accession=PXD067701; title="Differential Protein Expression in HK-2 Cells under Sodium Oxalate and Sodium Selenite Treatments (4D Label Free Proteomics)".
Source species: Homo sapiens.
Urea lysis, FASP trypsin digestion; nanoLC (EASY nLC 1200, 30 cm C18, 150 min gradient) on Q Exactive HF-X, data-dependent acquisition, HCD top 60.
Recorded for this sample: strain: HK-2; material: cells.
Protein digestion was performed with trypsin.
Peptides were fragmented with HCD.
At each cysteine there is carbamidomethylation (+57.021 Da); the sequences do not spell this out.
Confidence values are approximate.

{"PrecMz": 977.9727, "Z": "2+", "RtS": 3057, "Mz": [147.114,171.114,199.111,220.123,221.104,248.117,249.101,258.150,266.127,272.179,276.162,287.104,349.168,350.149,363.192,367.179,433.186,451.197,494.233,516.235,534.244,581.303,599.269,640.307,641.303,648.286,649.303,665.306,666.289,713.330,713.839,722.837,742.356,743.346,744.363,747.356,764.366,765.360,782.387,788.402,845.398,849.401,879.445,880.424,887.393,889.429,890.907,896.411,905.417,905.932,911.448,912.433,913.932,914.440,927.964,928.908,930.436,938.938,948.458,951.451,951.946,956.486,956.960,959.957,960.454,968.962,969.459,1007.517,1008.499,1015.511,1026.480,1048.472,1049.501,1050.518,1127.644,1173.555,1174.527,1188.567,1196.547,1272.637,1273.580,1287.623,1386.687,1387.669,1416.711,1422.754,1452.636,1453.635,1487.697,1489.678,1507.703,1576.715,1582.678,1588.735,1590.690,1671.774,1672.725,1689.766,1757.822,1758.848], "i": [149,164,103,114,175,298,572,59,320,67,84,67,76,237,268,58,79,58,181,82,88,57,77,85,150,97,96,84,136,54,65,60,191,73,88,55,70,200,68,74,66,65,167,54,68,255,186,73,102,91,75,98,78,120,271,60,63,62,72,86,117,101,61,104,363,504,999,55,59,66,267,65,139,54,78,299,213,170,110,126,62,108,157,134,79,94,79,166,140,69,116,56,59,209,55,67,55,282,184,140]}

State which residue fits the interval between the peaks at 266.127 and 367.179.
The interval measures 101.052 and matches threonine (T), residue mass 101.048.

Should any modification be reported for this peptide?
The answer is no.

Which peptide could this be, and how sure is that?
QHTTTNVFHFTFMSEK (confident)

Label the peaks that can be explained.
y1	147.11
b2-18	248.12
b2-17	249.10
y2-18	258.15
b2	266.13
y2	276.16
b3-18	349.17
b3-17	350.15
y3	363.19
b3	367.18
b4-17	451.20
y4	494.23
y5	641.30
b11-17^2	649.30
b6-18	665.31
b6-17	666.29
b12-17^2	722.84
y6	742.36
y12^2	744.36
b7-18	764.37
b7-17	765.36
b7	782.39
y14^2	845.40
y7	889.43
b15-17^2	896.41
y15-17^2	905.42
b8-18	911.45
b8-17	912.43
y15^2	913.93
y15^2+i	914.44
precursor-18^2	968.96
precursor-17^2	969.46
y8	1026.48
b9-17	1049.50
y9	1173.56
b10-17	1196.55
y10	1272.64
y11	1386.69
y12	1487.70
y13	1588.74
y14-18	1671.77

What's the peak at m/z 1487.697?
Ion y12 is the peak at m/z 1487.697: the last 12 residues (TNVFHFTFMSEK), charge 1+.

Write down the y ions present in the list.
y1, y2, y3, y4, y5, y6, y7, y8, y9, y10, y11, y12, y13, y14 and y15.

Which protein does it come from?
Acyl-coenzyme A thioesterase 9, mitochondrial (ACOT9, Q9Y305), residues 384 to 399.

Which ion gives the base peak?
The signal at m/z 969.459 is annotated precursor-17^2: the whole peptide after loss of ammonia.